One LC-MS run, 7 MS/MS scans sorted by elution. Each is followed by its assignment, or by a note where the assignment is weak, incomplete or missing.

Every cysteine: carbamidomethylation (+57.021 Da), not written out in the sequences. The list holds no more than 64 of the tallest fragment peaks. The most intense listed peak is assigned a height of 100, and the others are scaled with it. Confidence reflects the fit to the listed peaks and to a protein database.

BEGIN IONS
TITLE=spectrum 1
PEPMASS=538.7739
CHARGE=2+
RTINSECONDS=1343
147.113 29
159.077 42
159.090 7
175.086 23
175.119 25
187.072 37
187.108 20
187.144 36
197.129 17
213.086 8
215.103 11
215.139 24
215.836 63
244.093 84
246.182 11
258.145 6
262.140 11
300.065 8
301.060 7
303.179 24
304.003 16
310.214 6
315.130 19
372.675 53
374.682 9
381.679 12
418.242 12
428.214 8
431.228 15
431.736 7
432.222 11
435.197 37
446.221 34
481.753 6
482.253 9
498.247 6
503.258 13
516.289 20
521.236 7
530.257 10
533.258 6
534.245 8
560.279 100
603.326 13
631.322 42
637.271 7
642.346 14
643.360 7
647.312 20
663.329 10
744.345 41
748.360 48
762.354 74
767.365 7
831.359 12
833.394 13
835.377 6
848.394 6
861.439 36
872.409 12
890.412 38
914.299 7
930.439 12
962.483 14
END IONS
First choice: RYDPVPSDK
Estimated confidence: 0.95
Runners-up: nothing close
Source protein: Shiftless antiviral inhibitor of ribosomal frameshifting protein homolog (SHFL, Q32L09) | Measured neutral mass: 1075.533 Da | Order not shown by the fragments: R1-D3, P4-V5, P6-S7
Peaks accounted for: y1 (147.113), y2 (262.140), y4 (446.221), y6 (642.346), b3 (435.197), b5 (631.322), b8 (930.439), y4-H2O (428.214), y4-NH3^2 (215.103), a5 (603.326), p-NH3^2 (530.257)

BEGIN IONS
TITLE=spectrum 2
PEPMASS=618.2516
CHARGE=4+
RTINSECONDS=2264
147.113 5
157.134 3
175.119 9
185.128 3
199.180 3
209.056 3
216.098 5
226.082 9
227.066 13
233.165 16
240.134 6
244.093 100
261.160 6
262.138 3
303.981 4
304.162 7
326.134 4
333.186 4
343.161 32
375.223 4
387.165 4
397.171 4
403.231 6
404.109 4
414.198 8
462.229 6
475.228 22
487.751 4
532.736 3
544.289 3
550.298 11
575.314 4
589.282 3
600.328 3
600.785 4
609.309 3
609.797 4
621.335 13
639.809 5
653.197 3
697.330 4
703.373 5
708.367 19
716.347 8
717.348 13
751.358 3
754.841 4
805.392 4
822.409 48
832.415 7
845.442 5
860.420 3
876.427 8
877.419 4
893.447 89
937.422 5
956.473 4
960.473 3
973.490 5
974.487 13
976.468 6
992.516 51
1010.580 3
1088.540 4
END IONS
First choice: ECEHDYQDDTLDPYNREDR
Estimated confidence: 0.90
Runners-up: nothing close
Source protein: YLP motif-containing protein 1 (YLPM1, E1BGC5) | Measured neutral mass: 2468.977 Da | Order not shown by the fragments: E1-Q7, P13-D18
Peaks accounted for: y1 (175.119), y7^2 (475.228), y8^2 (532.736), y9^2 (589.282), y10^2 (639.809), y11^2 (697.330), y12^2 (754.841), b5-H2O (653.197)
Probable second peptide in the scan: DQVANSAFVER (2+, m/z 618.30): b2 (244.093), y2 (304.162), b3 (343.161), y3 (403.231), b4 (414.198), y4 (550.298), y5 (621.335), y6 (708.367), y7 (822.409), y8 (893.447), y9 (992.516)

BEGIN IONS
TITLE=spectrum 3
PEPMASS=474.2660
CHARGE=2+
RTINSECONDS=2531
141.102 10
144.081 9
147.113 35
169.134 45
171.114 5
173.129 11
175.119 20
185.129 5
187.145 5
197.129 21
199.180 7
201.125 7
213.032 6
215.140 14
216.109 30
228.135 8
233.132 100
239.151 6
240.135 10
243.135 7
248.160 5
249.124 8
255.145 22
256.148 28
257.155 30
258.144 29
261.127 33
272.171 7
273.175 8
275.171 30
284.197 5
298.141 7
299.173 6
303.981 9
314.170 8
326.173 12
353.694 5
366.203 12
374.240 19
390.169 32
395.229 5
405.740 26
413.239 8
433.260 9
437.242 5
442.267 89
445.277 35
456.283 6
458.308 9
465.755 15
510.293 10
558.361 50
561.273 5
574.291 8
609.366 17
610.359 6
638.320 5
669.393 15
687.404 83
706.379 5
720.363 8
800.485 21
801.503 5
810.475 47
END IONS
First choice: M[+15.9949]LELAVQK
Estimated confidence: 0.99
Runners-up: nothing close
Source protein: 26S proteasome non-ATPase regulatory subunit 7 (PSMD7, Q3ZBD0) | Measured neutral mass: 946.517 Da | Order not shown by the fragments: none
Peaks accounted for: y1 (147.113), y2 (275.171), y3 (374.240), y4 (445.277), y5 (558.361), y6 (687.404), y7 (800.485), b2 (261.127), b3 (390.169), b5 (574.291), y2-NH3 (258.144), y6-H2O (669.393), b2-CH4SO (197.129), b3-CH4SO (326.173), b5-CH4SO (510.293), a2 (233.132), p-CH4SO^2 (442.267), p-NH3^2 (465.755), int AV (171.114), int LA (185.129), int LE-CO (215.140), int VQ (228.135), int LE (243.135), int LAV (284.197), int AVQ (299.173), int ELA (314.170), int ELAV (413.239)

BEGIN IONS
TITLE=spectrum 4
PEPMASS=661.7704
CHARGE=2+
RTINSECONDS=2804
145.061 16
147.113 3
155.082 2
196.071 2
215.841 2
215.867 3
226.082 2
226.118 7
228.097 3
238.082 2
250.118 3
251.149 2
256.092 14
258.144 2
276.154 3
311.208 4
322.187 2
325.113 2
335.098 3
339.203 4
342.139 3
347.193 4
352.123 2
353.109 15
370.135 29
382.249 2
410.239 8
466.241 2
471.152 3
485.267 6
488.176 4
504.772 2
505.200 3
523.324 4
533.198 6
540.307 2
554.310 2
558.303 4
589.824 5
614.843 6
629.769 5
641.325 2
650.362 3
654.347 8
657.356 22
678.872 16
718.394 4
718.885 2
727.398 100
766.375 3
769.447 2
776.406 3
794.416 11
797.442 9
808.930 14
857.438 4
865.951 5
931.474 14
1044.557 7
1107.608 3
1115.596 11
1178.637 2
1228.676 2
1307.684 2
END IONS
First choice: [+42.0106]-M[+15.9949]DDHSLDEFR
Estimated confidence: 0.60
Runners-up: nothing close
Measured neutral mass: 1321.526 Da
Peaks accounted for: y2 (322.187), y6 (766.375), b6-H2O^2 (370.135), p-CH4SO^2 (629.769)

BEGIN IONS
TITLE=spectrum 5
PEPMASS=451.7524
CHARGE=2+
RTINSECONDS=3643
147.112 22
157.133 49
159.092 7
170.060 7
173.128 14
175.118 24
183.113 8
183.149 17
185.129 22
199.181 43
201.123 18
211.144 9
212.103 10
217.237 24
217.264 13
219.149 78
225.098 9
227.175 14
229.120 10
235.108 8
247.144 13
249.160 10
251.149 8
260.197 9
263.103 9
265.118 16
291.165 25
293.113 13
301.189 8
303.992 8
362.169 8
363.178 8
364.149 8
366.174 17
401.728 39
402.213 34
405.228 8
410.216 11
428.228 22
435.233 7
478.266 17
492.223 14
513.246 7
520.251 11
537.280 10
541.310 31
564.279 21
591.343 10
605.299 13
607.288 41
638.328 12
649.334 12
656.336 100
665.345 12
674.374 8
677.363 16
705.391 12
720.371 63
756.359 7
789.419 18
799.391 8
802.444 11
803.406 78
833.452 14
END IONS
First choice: LDEVWIK
Estimated confidence: 0.55
Runners-up: LDREEIK, 0.35
The fragments do not clearly separate these candidates.
Measured neutral mass: 901.490 Da
Peaks accounted for (best match): y1 (147.112), y2 (260.197), y5 (674.374), y6 (789.419), b2 (229.120), a2 (201.123), imm. W (159.092)

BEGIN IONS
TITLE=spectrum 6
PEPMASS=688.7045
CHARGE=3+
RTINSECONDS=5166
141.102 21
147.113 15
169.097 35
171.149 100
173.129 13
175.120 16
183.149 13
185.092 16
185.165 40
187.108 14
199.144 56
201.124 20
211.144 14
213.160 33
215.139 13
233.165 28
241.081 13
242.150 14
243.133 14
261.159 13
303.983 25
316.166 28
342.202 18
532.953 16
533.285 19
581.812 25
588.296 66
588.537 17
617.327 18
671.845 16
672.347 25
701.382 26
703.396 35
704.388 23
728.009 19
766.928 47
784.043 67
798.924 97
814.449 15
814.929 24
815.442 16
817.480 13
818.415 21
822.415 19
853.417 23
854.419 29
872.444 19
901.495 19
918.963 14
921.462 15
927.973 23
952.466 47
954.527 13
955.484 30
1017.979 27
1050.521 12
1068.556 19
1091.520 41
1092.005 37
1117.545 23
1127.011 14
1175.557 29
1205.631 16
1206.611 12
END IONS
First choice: LNHQESLVELSLLPDATGK
Estimated confidence: 0.90
Runners-up: nothing close
Source protein: Protein RRP5 homolog (PDCD11, A7MB10) | Measured neutral mass: 2063.092 Da | Order not shown by the fragments: L1-L7, S11-L12, P14-G18
Peaks accounted for: y1 (147.113), y6 (588.296), y7 (701.382), y9 (901.495), b7 (822.415), b8 (921.462), b9 (1050.521), y2-NH3 (187.108)

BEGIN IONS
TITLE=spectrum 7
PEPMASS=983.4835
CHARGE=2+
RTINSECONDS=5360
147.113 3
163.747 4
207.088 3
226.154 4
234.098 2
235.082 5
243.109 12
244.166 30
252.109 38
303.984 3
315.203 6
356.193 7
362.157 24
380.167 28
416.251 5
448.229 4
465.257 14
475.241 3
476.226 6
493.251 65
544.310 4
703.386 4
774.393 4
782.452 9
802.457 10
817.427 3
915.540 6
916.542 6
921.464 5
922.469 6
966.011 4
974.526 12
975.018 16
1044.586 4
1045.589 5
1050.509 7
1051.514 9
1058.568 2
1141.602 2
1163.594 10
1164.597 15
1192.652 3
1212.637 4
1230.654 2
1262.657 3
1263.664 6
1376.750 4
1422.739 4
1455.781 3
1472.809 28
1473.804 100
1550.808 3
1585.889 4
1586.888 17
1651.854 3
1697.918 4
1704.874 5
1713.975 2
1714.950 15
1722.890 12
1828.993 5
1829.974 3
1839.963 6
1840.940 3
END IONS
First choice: EAFASEDSSFLPNPSVLR
Estimated confidence: 0.60
Runners-up: nothing close
Measured neutral mass: 1964.952 Da
Peaks accounted for: y7 (782.452), y14^2 (774.393)

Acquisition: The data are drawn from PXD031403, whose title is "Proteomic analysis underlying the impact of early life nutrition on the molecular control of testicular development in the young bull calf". The sample is from Bos taurus. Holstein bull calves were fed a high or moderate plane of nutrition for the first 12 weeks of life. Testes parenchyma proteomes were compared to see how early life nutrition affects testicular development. Sample details: material: testes parenchyma. The sample was digested using trypsin. How were the spectra acquired? On Q Exactive, using HCD.